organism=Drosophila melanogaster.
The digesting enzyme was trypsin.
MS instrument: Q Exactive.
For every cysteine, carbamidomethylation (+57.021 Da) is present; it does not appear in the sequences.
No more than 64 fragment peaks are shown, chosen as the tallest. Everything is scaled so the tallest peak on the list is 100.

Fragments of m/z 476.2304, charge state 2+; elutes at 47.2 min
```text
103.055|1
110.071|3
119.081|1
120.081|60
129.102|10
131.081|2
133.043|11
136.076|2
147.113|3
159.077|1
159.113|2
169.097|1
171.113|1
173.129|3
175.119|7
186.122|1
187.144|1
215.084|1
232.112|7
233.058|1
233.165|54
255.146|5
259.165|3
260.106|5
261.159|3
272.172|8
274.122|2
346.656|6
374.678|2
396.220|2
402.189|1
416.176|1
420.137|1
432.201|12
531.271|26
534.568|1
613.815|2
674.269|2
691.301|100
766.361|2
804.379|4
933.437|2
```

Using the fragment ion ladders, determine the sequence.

Taking the precursor at m/z 476.2304 with its charge of 2+, we get a neutral mass of 950.446 Da.

Start at 19.018 (water plus a proton) and follow the y series from the C-terminus:
y1 175.119: +156.101 = R
y2 272.172: +97.053 = P
y3 432.201: +160.029 = C(+57.02)
y4 531.271: +99.070 = V
y5 691.301: +160.030 = C(+57.02)
y6 804.379: +113.078 = L/I
Subtracting the last y ion from MH+: 147.07 = F

Result: FICVCPR, 950.447 Da (calculated). Note that the steps do not separate L from I.

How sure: almost certain, 99%
Assigned peaks: 120.081 -> imm(F), 133.043 -> imm(C(cam)), 175.119 -> y1, 232.112 -> internal CV-CO, 233.165 -> a2, 255.146 -> y2-NH3, 260.106 -> internal CV, 261.159 -> b2, 272.172 -> y2, 274.122 -> internal IC, 420.137 -> internal CVC, 432.201 -> y3, 531.271 -> y4, 674.269 -> y5-NH3, 691.301 -> y5, 804.379 -> y6